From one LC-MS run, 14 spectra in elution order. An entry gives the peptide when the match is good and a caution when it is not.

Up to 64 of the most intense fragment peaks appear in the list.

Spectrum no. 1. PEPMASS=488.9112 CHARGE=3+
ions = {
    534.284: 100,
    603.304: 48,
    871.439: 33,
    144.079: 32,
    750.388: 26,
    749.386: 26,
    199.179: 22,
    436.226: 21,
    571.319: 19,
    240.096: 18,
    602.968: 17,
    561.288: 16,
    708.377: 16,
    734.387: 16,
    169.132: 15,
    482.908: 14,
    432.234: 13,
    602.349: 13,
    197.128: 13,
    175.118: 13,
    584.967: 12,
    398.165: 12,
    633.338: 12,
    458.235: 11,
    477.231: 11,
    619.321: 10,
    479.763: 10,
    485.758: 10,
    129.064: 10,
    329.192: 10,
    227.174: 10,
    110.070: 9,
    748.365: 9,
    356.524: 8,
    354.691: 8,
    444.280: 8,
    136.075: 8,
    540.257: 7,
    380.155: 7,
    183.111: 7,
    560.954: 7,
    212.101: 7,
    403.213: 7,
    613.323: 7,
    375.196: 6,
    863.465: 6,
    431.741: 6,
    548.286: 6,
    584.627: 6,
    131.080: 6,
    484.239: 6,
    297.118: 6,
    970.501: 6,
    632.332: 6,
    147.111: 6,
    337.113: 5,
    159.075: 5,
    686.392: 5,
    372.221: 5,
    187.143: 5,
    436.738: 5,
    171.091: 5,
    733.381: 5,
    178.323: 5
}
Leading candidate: [-18.0106]-EQGTPVYHLEGPR
Chance of being right: 75%
Runners-up: nothing close
Fragment assignments:
- 175.118: y1
- 329.192: y3
- 458.235: y4
- 571.319: y5
- 708.377: y6
- 354.691: y6^2
- 871.439: y7
- 436.226: y7^2
- 970.501: y8
- 485.758: y8^2
- 534.284: y9^2
- 613.323: y11^2
- 240.096: b2
- 297.118: b3
- 398.165: b4
- 380.155: b4-18
- 212.101: a2
- 482.908: parent-18^3
- 131.080: int GT-28
- 159.075: int GT
- 169.132: int PV-28
- 197.128: int PV
- 110.070: imm. H
- 136.075: imm. Y

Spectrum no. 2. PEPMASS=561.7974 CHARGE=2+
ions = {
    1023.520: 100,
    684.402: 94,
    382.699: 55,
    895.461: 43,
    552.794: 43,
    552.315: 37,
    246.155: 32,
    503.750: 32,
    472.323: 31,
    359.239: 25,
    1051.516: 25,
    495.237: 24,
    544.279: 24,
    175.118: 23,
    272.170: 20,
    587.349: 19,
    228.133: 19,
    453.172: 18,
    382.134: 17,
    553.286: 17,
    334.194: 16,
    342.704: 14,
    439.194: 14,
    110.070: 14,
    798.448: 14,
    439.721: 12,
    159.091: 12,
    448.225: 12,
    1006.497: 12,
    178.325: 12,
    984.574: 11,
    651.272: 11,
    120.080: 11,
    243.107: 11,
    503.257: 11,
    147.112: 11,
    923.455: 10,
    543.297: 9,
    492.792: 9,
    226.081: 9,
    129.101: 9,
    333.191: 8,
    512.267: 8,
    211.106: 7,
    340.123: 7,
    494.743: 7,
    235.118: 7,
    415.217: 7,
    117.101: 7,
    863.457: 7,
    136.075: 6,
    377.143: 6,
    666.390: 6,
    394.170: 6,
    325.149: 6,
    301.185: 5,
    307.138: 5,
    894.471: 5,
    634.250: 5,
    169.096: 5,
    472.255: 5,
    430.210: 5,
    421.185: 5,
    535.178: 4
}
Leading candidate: VQN[-17.0265]NPDLLAR
Chance of being right: 75%
Runners-up: nothing close
Fragment assignments:
- 175.118: y1
- 246.155: y2
- 359.239: y3
- 472.323: y4
- 587.349: y5
- 684.402: y6
- 342.704: y6^2
- 798.448: y7
- 895.461: y8
- 1023.520: y9
- 512.267: y9^2
- 228.133: b2
- 325.149: b3
- 439.194: b4
- 651.272: b6
- 666.390: y6-18
- 334.194: y6-17^2
- 439.721: y8-17^2
- 1006.497: y9-17
- 503.257: y9-18^2
- 503.750: y9-17^2
- 211.106: b2-17
- 307.138: b3-18
- 421.185: b4-18
- 634.250: b6-17
- 552.794: parent-18^2
- 553.286: parent-17^2
- 226.081: int QN[-17.0265]
- 340.123: int QN[-17.0265]N

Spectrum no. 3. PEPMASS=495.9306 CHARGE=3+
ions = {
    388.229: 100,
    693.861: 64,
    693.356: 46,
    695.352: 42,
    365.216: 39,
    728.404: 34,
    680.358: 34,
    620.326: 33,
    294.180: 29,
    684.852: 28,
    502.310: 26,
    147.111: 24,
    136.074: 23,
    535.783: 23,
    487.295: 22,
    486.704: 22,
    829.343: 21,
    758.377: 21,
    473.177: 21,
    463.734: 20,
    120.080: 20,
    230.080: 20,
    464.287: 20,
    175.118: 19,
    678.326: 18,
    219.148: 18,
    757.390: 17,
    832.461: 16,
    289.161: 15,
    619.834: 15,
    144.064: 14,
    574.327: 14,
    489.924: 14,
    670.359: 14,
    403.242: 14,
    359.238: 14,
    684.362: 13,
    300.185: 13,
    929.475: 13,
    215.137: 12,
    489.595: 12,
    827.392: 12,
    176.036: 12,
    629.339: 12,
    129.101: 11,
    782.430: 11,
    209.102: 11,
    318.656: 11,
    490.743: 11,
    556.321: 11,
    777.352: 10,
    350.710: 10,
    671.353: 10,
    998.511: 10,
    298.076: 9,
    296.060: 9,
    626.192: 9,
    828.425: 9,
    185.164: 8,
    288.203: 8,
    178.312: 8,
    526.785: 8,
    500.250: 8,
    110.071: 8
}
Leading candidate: VFRVPESN[-17.0265]SVVNR
Chance of being right: 75%
Runners-up: nothing close
Fragment assignments:
- 175.118: y1
- 289.161: y2
- 388.229: y3
- 487.295: y4
- 574.327: y5
- 671.353: y6
- 758.377: y7
- 620.326: y11^2
- 693.861: y12^2
- 403.242: b3
- 502.310: b4
- 300.185: b5^2
- 728.404: b6
- 500.250: b9^2
- 556.321: y5-18
- 684.852: y12-18^2
- 219.148: a2
- 489.924: parent-18^3
- 120.080: imm. F

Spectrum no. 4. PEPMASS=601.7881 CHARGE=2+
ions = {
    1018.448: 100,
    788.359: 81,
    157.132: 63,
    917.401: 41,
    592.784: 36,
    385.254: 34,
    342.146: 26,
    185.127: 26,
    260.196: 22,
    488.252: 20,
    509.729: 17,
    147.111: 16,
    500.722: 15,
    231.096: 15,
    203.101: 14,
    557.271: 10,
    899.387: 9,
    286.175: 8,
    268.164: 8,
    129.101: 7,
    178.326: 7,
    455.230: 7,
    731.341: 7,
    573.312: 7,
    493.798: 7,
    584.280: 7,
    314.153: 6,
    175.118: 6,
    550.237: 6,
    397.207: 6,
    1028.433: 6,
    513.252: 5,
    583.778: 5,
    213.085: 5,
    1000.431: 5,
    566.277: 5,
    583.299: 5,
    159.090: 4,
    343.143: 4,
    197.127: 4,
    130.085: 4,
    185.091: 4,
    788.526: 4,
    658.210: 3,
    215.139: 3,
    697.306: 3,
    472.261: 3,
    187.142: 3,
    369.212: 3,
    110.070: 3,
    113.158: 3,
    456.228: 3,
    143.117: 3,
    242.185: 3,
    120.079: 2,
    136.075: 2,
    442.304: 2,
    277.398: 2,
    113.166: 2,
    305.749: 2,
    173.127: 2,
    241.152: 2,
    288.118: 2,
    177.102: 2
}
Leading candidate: ALTEGQDC[+125.0477]IK
Chance of being right: 99%
Runners-up: nothing close
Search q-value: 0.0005; Residues the ladder does not order: A1-L2, Q6-D7
Fragment assignments:
- 147.111: y1
- 260.196: y2
- 488.252: y3
- 731.341: y5
- 788.359: y6
- 917.401: y7
- 1018.448: y8
- 509.729: y8^2
- 185.127: b2
- 286.175: b3
- 129.101: y1-18
- 130.085: y1-17
- 242.185: y2-18
- 899.387: y7-18
- 1000.431: y8-18
- 500.722: y8-18^2
- 557.271: y9-18^2
- 268.164: b3-18
- 397.207: b4-18
- 697.306: b7-18
- 157.132: a2
- 592.784: parent-18^2
- 187.142: int LT-28
- 197.127: int LT-18
- 203.101: int TE-28
- 213.085: int TE-18
- 215.139: int LT
- 231.096: int TE
- 288.118: int TEG
- 314.153: int C[+125.0477]I-28
- 342.146: int C[+125.0477]I

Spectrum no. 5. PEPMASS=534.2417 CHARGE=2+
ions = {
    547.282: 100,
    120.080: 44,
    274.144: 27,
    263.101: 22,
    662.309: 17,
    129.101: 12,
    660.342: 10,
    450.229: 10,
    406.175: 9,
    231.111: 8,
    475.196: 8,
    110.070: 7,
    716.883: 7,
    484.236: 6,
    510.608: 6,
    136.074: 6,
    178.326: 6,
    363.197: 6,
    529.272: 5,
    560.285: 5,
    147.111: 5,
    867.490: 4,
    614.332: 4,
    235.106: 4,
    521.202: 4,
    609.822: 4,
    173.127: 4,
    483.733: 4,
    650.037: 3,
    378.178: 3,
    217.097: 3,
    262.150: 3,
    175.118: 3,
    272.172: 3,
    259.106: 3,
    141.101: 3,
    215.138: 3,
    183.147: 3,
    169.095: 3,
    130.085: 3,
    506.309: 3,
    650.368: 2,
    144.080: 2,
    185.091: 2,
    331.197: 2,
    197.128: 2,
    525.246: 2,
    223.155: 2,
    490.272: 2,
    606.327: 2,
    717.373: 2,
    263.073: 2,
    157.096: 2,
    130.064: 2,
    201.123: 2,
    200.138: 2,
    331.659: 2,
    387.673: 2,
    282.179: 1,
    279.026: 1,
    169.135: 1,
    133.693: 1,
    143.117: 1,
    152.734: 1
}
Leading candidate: [-18.0106]-EFFDPSTSR
Chance of being right: 75%
Runners-up: nothing close
Fragment assignments:
- 175.118: y1
- 262.150: y2
- 363.197: y3
- 450.229: y4
- 547.282: y5
- 274.144: y5^2
- 662.309: y6
- 331.659: y6^2
- 259.106: b2
- 406.175: b3
- 521.202: b4
- 529.272: y5-18
- 231.111: a2
- 378.178: a3
- 157.096: int PS-28
- 185.091: int PS
- 235.106: int FD-28
- 263.101: int FD
- 120.080: imm. F

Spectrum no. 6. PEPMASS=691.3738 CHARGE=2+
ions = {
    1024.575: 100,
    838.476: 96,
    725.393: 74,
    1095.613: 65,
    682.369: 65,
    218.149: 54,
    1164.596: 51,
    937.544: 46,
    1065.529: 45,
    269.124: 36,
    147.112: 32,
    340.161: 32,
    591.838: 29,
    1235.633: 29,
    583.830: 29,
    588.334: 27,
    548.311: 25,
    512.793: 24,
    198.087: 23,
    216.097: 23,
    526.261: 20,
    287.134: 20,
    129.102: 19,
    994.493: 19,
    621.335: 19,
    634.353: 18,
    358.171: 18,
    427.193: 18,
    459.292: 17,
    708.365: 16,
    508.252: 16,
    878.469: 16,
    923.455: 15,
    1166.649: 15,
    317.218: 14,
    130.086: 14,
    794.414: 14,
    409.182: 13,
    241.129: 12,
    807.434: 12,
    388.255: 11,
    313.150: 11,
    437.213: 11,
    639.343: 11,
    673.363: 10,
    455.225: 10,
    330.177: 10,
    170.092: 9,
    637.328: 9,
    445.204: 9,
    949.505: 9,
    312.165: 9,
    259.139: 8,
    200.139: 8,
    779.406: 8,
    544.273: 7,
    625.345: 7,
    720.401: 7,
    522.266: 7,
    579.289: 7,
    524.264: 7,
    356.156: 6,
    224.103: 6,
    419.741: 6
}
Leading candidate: GGTAASVLHEAAVAK
Chance of being right: 99%
Runners-up: nothing close
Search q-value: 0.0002; Specificity: one end was not made by the enzyme; Residues the ladder does not order: none
Fragment assignments:
- 147.112: y1
- 218.149: y2
- 317.218: y3
- 388.255: y4
- 459.292: y5
- 588.334: y6
- 725.393: y7
- 838.476: y8
- 419.741: y8^2
- 937.544: y9
- 1024.575: y10
- 512.793: y10^2
- 1095.613: y11
- 548.311: y11^2
- 1166.649: y12
- 583.830: y12^2
- 634.353: y13^2
- 216.097: b3
- 287.134: b4
- 358.171: b5
- 445.204: b6
- 544.273: b7
- 794.414: b9
- 923.455: b10
- 994.493: b11
- 1065.529: b12
- 1164.596: b13
- 1235.633: b14
- 129.102: y1-18
- 130.086: y1-17
- 200.139: y2-18
- 708.365: y7-17
- 625.345: y13-18^2
- 198.087: b3-18
- 269.124: b4-18
- 340.161: b5-18
- 427.193: b6-18
- 526.261: b7-18
- 639.343: b8-18
- 524.264: b12-18^2
- 259.139: a4
- 330.177: a5
- 682.369: parent-18^2
- 409.182: int HEAA

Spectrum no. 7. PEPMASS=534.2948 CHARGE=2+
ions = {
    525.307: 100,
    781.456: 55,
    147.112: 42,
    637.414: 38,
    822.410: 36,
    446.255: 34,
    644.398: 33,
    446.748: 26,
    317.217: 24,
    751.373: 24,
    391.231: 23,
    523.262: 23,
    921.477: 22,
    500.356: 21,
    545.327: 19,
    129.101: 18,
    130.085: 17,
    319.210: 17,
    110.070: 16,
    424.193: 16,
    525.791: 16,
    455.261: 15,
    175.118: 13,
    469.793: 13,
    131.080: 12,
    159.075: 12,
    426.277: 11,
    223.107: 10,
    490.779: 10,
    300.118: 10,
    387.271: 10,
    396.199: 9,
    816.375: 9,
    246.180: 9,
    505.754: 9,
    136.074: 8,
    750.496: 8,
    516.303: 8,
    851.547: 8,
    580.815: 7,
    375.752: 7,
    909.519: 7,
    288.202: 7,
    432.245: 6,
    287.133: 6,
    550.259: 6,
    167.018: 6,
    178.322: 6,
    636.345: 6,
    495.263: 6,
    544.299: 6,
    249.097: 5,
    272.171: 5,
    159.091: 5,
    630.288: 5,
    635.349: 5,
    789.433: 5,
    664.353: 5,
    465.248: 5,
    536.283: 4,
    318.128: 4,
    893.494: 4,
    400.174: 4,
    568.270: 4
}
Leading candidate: SAQHVLDAVK
Chance of being right: 99%
Runners-up: nothing close
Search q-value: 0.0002; Specificity: one end was not made by the enzyme; Residues the ladder does not order: none
Fragment assignments:
- 147.112: y1
- 246.180: y2
- 317.217: y3
- 432.245: y4
- 545.327: y5
- 644.398: y6
- 781.456: y7
- 391.231: y7^2
- 909.519: y8
- 455.261: y8^2
- 490.779: y9^2
- 159.075: b2
- 287.133: b3
- 424.193: b4
- 523.262: b5
- 636.345: b6
- 751.373: b7
- 822.410: b8
- 921.477: b9
- 129.101: y1-18
- 130.085: y1-17
- 446.255: y8-18^2
- 446.748: y8-17^2
- 131.080: a2
- 396.199: a4
- 495.263: a5
- 465.248: int HVLD
- 110.070: imm. H

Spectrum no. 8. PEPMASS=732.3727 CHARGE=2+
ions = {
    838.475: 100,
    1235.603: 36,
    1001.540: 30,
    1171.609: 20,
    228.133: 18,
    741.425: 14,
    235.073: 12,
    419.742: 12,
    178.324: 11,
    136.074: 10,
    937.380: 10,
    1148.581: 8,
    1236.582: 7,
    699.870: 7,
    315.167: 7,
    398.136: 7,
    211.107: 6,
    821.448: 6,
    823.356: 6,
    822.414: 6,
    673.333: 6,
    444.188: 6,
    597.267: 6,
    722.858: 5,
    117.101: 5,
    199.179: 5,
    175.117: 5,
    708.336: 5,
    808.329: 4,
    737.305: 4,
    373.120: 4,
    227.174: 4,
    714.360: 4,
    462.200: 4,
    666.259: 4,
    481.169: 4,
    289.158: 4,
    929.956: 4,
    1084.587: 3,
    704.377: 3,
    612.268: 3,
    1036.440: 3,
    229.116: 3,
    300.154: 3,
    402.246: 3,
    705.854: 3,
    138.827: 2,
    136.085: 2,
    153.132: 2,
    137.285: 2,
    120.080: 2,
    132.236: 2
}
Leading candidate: VQSM[+15.9949]YPPELLNR at M+1
Chance of being right: 99%
Runners-up: nothing close
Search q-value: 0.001; Residues the ladder does not order: V1-Q2, P7-L9
Fragment assignments:
- 175.117: y1
- 289.158: y2
- 402.246: y3
- 741.425: y6
- 838.475: y7
- 419.742: y7^2
- 1001.540: y8
- 1148.581: y9
- 1235.603: y10
- 228.133: b2
- 315.167: b3
- 462.200: b4
- 821.448: y7-17
- 1171.609: y10-64
- 673.333: y11-18^2
- 211.107: b2-17
- 444.188: b4-18
- 699.870: parent-64^2
- 722.858: parent-18^2
- 199.179: int LL-28
- 227.174: int LL
- 235.073: int SM[+15.9949]
- 398.136: int SM[+15.9949]Y
- 136.074: imm. Y

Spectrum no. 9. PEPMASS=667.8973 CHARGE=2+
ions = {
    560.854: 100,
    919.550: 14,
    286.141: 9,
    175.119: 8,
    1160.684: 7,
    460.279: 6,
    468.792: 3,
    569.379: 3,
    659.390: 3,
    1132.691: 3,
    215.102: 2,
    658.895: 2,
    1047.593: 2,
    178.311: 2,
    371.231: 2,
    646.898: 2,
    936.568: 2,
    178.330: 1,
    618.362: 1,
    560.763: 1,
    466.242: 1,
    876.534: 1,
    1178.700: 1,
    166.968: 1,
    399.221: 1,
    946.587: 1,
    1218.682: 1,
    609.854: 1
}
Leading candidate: VDALPNRPAILR
Chance of being right: 99%
Runners-up: nothing close
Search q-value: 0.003; Specificity: one end was not made by the enzyme; Residues the ladder does not order: P5-R7, P8-I10
Fragment assignments:
- 175.119: y1
- 569.379: y5
- 936.568: y8
- 468.792: y8^2
- 560.854: y10^2
- 618.362: y11^2
- 215.102: b2
- 286.141: b3
- 399.221: b4
- 1047.593: b10
- 1160.684: b11
- 919.550: y8-17
- 460.279: y8-17^2
- 1218.682: y11-17
- 609.854: y11-17^2
- 371.231: a4
- 1132.691: a11
- 658.895: parent-18^2
- 659.390: parent-17^2

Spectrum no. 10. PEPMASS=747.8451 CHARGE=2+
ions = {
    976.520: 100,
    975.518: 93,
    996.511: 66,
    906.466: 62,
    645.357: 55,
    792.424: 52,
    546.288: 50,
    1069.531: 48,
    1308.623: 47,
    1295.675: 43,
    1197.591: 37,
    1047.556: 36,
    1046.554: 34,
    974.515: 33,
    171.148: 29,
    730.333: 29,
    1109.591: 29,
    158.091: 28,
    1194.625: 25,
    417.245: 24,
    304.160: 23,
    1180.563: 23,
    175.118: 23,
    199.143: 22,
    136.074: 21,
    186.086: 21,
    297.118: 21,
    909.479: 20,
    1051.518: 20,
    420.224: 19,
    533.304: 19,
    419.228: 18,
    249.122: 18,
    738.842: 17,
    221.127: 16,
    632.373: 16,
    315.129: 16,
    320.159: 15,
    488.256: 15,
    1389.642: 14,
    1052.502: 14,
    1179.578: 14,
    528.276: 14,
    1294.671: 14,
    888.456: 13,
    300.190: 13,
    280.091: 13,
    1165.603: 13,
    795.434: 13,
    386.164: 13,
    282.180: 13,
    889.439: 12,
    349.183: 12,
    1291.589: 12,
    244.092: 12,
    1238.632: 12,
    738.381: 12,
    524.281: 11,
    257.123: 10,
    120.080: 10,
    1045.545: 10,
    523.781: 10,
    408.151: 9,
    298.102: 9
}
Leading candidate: NAEQ[-17.0265]YNFVEIER
Chance of being right: 45%
Runners-up: N[-17.0265]AEQYNFVEIER, probability 15%
Fragment assignments (first sequence):
- 175.118: y1
- 304.160: y2
- 417.245: y3
- 546.288: y4
- 645.357: y5
- 792.424: y6
- 906.466: y7
- 1069.531: y8
- 1180.563: y9
- 186.086: b2
- 315.129: b3
- 528.276: y4-18
- 888.456: y7-18
- 889.439: y7-17
- 1051.518: y8-18
- 1052.502: y8-17
- 1291.589: y10-18
- 297.118: b3-18
- 298.102: b3-17
- 408.151: b4-18
- 158.091: a2
- 738.842: parent-18^2
- 120.080: imm. F
- 136.074: imm. Y

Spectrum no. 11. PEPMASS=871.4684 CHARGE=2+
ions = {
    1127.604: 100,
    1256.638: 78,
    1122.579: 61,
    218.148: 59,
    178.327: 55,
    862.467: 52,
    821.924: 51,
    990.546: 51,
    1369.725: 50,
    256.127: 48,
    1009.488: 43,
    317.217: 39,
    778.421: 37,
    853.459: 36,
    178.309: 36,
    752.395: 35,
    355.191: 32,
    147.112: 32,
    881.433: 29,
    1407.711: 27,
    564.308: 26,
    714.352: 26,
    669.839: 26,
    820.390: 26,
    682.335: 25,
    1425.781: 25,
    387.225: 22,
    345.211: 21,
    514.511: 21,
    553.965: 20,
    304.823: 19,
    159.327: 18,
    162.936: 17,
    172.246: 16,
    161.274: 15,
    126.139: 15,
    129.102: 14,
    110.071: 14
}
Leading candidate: VSSVLEHEQITTTVAK
Chance of being right: 99%
Runners-up: nothing close
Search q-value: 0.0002; Specificity: one end was not made by the enzyme; Residues the ladder does not order: S3-V4
Fragment assignments:
- 147.112: y1
- 218.148: y2
- 317.217: y3
- 990.546: y9
- 1127.604: y10
- 564.308: y10^2
- 1256.638: y11
- 1369.725: y12
- 778.421: y14^2
- 821.924: y15^2
- 752.395: b7
- 881.433: b8
- 1009.488: b9
- 1122.579: b10
- 129.102: y1-18
- 256.127: b3-18
- 355.191: b4-18
- 1407.711: b13-18
- 862.467: parent-18^2
- 387.225: int SSVL
- 110.071: imm. H

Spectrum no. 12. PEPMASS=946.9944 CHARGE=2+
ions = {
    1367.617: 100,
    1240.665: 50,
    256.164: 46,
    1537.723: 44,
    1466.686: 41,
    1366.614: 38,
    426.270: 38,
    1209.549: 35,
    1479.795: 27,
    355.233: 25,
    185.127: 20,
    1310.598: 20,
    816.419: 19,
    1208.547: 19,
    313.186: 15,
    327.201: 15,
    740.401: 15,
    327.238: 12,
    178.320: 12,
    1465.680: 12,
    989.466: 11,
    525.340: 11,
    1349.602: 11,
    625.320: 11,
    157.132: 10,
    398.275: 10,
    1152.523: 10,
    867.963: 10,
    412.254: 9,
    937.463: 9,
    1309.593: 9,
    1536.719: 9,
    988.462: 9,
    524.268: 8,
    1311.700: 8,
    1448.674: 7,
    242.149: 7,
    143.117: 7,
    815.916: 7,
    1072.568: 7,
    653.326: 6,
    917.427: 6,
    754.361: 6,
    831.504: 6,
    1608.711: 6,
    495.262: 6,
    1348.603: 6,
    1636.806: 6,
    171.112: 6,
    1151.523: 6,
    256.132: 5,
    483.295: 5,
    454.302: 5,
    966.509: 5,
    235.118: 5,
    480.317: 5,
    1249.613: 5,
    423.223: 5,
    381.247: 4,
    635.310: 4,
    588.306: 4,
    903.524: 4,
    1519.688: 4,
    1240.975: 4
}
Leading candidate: ASPASPAAPAPETVVSVWR
Chance of being right: 75%
Runners-up: nothing close
Fragment assignments:
- 1072.568: y9
- 1240.665: y11
- 1311.700: y12
- 1479.795: y14
- 740.401: y14^2
- 867.963: y17^2
- 256.132: b3
- 653.326: b8
- 635.310: b8-18

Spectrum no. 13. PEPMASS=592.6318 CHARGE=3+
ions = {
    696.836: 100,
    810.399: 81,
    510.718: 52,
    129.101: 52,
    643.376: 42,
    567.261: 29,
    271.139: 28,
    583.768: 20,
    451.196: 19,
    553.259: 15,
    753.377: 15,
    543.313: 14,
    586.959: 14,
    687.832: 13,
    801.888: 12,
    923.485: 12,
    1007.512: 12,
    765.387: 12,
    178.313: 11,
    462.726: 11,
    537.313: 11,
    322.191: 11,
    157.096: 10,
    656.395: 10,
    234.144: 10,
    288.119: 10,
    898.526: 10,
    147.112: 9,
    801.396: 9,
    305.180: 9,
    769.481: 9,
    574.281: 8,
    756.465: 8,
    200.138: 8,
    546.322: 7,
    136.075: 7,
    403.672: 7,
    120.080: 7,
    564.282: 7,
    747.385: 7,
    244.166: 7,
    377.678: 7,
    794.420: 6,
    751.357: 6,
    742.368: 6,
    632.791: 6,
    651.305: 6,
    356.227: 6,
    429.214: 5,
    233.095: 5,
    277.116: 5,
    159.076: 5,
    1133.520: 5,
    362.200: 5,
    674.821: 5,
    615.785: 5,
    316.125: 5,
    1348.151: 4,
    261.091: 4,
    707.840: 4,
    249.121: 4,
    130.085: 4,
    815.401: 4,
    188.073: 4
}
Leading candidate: GVNLPGTEVDLPALSQK + a calcium ion in place of two protons (+37.947 Da) (site open)
Chance of being right: 90%
Runners-up: nothing close
Fragment assignments:
- 147.112: y1
- 362.200: y3
- 546.322: y5
- 643.376: y6
- 322.191: y6^2
- 756.465: y7
- 696.836: y13^2
- 753.377: y14^2
- 810.399: y15^2
- 157.096: b2
- 271.139: b3
- 1133.520: b11
- 130.085: y1-17
- 687.832: y13-18^2
- 801.396: y15-18^2
- 801.888: y15-17^2
- 129.101: a2
- 586.959: parent-17^3
- 159.076: int GT

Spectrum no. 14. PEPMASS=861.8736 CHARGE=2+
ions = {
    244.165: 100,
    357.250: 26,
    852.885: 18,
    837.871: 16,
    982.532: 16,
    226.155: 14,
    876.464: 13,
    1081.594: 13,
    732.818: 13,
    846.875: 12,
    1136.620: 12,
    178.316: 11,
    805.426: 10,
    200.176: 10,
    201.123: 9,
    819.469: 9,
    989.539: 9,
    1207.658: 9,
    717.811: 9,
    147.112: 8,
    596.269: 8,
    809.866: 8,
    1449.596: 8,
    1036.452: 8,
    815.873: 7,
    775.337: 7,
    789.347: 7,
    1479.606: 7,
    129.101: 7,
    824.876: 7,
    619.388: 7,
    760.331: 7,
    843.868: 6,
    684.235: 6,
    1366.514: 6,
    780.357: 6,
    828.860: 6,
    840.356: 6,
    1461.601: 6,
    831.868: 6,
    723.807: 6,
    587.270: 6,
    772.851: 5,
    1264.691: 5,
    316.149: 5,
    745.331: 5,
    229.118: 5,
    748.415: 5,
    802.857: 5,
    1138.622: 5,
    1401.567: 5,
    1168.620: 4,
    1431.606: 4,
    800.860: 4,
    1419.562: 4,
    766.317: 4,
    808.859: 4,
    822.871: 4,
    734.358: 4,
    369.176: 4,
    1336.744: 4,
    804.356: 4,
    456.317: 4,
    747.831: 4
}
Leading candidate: DLSDASVYAEYVLPK and an iron(III) ion in place of three protons (+52.911 Da), position not fixed by the fragments
Chance of being right: 90%
Runners-up: nothing close
Fragment assignments:
- 147.112: y1
- 244.165: y2
- 357.250: y3
- 456.317: y4
- 619.388: y5
- 748.415: y6
- 819.469: y7
- 982.532: y8
- 1081.594: y9
- 1168.620: y10
- 747.831: y13^2
- 804.356: y14^2
- 229.118: b2
- 316.149: b3
- 1366.514: b12
- 1479.606: b13
- 129.101: y1-18
- 226.155: y2-18
- 1461.601: b13-18
- 201.123: a2
- 852.885: parent-18^2

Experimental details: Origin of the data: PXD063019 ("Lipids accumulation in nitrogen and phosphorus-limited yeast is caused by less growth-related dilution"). Species in the dataset: Yarrowia lipolytica and Rhodotorula toruloides. Recorded for this sample: strain: IFO0880; material: cells; method: label-free data-dependent acquisition, Orbitrap Fusion Lumos. The protein sample was treated with trypsin for digestion. Fragmentation technique: HCD.